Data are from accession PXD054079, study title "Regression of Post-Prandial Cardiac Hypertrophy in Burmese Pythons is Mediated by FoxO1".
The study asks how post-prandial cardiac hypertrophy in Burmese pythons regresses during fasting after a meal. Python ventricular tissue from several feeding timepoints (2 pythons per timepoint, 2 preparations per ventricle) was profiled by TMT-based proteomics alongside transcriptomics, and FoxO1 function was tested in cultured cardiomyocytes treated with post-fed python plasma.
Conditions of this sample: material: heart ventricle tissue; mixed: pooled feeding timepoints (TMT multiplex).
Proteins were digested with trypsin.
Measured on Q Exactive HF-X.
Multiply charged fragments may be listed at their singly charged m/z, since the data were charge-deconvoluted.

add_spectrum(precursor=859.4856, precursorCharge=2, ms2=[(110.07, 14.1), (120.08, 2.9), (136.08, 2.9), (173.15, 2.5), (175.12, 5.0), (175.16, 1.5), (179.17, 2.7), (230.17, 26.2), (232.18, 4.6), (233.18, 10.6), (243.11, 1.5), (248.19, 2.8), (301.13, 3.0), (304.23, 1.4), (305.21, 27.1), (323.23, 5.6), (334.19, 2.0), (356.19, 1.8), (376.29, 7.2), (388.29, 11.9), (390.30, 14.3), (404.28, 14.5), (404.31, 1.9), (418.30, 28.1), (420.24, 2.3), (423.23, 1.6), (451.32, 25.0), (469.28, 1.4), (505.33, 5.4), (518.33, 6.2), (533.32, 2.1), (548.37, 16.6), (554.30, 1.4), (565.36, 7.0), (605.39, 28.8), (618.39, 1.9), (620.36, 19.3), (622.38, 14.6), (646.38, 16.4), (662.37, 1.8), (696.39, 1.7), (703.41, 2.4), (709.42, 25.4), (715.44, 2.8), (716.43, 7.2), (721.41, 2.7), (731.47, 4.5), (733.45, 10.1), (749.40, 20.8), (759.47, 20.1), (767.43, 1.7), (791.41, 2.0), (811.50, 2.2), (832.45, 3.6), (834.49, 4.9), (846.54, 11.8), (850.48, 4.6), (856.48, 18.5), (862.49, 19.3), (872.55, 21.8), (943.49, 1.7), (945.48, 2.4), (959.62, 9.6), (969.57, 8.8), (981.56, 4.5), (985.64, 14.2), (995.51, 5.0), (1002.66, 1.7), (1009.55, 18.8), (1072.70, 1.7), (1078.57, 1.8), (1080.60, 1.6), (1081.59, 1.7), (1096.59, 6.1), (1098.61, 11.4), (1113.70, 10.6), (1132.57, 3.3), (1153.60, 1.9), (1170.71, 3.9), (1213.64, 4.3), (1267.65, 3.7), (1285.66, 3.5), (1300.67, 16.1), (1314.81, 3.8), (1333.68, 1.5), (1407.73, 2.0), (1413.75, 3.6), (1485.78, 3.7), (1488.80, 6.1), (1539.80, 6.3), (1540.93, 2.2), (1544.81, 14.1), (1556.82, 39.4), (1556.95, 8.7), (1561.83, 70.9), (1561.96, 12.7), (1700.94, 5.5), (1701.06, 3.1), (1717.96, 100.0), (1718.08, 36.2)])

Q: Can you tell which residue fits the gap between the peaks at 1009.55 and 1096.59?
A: Subtraction gives 87.04, which matches the residue mass of serine (S) (87.03).

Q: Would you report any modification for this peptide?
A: Yes, this peptide carries a TMTpro tag on the N-terminus and a TMTpro tag on K10.

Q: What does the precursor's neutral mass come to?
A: Multiplying (m/z − 1.00728) by 2 gives a neutral mass of 1716.957 Da.

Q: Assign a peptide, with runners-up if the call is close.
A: (tmtpro)-ISDELFSGNK(tmtpro) (prob. 99%)

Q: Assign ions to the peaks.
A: 120.08 -> imm. F, 305.21 -> intact tag, 390.30 -> a1, 418.30 -> b1, 451.32 -> y1, 505.33 -> b2, 565.36 -> y2, 620.36 -> b3, 622.38 -> y3, 709.42 -> y4, 721.41 -> a4, 749.40 -> b4, 834.49 -> a5, 850.48 -> parent-H2O 2+, 856.48 -> y5, 862.49 -> b5, 969.57 -> y6, 981.56 -> a6, 1009.55 -> b6, 1078.57 -> b7-H2O, 1080.60 -> y7-H2O, 1081.59 -> y7-NH3, 1096.59 -> b7, 1098.61 -> y7, 1153.60 -> b8, 1213.64 -> y8, 1267.65 -> b9, 1300.67 -> y9, 1717.96 -> parent